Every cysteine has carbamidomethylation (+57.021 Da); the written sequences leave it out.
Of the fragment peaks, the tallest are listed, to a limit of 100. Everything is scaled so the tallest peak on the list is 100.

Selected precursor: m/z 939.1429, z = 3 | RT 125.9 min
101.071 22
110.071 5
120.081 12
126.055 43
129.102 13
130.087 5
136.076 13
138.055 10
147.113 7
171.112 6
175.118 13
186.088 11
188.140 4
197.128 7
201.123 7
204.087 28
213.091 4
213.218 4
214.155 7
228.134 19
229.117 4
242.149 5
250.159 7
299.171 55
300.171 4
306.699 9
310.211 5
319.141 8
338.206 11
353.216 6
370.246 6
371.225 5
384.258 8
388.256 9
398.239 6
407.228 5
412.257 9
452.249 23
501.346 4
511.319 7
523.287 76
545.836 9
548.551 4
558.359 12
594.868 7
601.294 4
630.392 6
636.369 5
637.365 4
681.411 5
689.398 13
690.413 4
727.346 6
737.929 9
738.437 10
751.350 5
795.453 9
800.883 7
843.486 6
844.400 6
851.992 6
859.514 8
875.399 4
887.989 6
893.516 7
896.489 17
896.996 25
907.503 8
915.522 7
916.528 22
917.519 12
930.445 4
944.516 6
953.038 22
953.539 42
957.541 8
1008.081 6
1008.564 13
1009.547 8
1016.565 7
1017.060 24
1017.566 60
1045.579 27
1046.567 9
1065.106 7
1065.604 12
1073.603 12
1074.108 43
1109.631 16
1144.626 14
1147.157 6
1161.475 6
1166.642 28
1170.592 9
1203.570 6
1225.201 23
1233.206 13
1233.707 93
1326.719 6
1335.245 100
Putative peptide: LGQIVADAGHSFQEM(+15.99)AVEGGIMGIQIK
Assignment confidence: 99%
Alternatives: n/a
Modifications: oxidation on M15; Formula: C122H199N33O39S2; Matched intensity: 27%; Backbone bonds with an ion: 15 of 26; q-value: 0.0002; From protein: P2X purinoceptor 4 (P2rx4, Q9JJX6); Protein positions: 232-258; Organism: Mus musculus; Measured neutral mass: 2814.407 Da
Matched peaks:
147.11,y1
388.26,y3
501.35,y4
558.36,y5
689.40,y6
859.51,y8
916.53,y9
1045.58,y10
523.29,y10 2+
1144.63,y11
171.11,b2
299.17,b3
412.26,b4
511.32,b5
727.35,b14 2+
800.88,b15 2+
129.10,y1-H2O
130.09,y1-NH3
370.25,y3-H2O
371.23,y3-NH3
384.26,a4
228.13,int(GGI)
398.24,int(GQIV)
101.07,Q immonium
110.07,H immonium
120.08,F immonium

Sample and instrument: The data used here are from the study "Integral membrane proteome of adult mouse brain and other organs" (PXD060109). organism=Mus musculus. Conditions of this sample: genotype: wild type; material: spleen; extract: integral membrane fraction (carbonate-extracted); time: adult. The digest was prepared with trypsin.